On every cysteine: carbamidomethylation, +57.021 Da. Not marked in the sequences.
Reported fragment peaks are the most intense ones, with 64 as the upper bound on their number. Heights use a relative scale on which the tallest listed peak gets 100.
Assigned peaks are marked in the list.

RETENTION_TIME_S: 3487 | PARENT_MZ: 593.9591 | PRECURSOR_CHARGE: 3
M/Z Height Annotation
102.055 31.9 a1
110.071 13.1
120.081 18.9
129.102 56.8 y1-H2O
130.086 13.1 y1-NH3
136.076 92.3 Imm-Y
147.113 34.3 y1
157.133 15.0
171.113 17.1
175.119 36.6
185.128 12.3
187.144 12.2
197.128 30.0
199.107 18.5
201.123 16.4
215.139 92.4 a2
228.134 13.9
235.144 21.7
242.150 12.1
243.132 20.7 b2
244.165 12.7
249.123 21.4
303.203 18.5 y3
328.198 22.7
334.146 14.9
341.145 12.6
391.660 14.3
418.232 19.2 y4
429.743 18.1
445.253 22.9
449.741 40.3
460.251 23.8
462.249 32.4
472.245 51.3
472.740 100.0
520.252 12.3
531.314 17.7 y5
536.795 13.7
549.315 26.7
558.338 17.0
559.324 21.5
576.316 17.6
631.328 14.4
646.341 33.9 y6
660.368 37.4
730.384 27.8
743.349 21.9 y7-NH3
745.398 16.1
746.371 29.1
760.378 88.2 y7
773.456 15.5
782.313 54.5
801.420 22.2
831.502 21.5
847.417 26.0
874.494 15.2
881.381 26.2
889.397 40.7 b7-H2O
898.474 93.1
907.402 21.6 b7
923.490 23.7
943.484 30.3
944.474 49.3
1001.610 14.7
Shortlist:
  ELYKDEEINDIDGVK (low, 50%)
  EIYKDEEINDIDGVK (low, 50%)
Mass alone cannot separate the I and L versions.
Probably mixed in: HLGPDM(+15.99)DVPAGDIGVGGR, 3+, precursor 593.62. Ions: y1 at 175.12, y5 at 445.25, b5 at 520.25, y6 at 558.34, y8 at 730.38, b7 at 782.31, y9 at 801.42, b8 at 881.38, y10 at 898.47

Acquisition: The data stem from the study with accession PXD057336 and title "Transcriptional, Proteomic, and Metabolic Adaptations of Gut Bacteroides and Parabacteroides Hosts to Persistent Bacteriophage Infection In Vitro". The protein sample was treated with trypsin for digestion. Acquired on Orbitrap Exploris 480 with HCD.